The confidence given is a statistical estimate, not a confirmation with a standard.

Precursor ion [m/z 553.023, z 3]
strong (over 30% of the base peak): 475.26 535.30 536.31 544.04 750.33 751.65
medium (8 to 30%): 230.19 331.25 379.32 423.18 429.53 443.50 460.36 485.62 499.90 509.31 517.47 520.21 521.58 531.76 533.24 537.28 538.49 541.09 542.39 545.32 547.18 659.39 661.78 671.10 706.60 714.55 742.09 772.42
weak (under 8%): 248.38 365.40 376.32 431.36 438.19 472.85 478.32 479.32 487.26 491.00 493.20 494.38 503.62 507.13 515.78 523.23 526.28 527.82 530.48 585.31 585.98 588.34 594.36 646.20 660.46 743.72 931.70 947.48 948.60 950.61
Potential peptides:
1. (tmt)-K(tmt)ALNLQK(ac)VSR, 0.50
Precursor neutral mass: 1656.047 Da
Fragment assignments: 659.39 is y5 | 772.42 is y6 | 443.50 is b4++ | 499.90 is b5++ | 742.09 is b9++ | 547.18 is precursor-H2O+++ | 660.46 is y5 isotope

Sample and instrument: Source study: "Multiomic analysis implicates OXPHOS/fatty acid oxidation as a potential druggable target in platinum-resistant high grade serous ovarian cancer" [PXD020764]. The sample was sourced from Homo sapiens. Recorded for this sample: material: cells; health: high grade serous ovarian cancer; extract: acetyl-lysine peptide enrichment (acetylome); multiplexed conditions: cell line pairs (platinum-sensitive and resistant), carboplatin 8 h, 24 h or vehicle, plus bridge channel. The digesting enzyme was trypsin. The mass spectrometer used was Orbitrap Fusion, with CID as the fragmentation method. Expect fragment mass errors of up to 0.5 m/z.